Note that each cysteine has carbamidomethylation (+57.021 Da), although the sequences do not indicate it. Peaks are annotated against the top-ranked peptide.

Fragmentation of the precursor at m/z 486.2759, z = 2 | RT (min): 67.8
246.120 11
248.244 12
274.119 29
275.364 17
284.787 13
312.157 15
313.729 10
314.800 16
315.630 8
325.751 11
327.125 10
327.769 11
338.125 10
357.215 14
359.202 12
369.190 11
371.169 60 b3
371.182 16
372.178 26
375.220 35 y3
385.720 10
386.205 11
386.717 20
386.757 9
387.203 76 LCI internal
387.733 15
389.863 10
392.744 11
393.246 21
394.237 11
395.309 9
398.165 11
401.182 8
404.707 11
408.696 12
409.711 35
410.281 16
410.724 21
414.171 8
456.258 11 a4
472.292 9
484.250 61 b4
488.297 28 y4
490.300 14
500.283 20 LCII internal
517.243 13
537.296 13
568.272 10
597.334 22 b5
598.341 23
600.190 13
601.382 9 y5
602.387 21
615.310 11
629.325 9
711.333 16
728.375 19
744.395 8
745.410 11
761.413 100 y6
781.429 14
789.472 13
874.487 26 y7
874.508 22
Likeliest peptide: PLCIIVEK
How sure: confident, 98%
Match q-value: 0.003
Neutral mass: 970.537 Da
Termini: one end was not made by the enzyme
Order not shown by the fragments: V6-K8

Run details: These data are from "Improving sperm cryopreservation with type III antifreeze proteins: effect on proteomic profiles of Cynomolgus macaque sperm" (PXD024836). Sample conditions: organism: Macaca fascicularis; material: sperm. Digestion of the proteins employed trypsin. The instrument in this experiment was timsTOF Pro.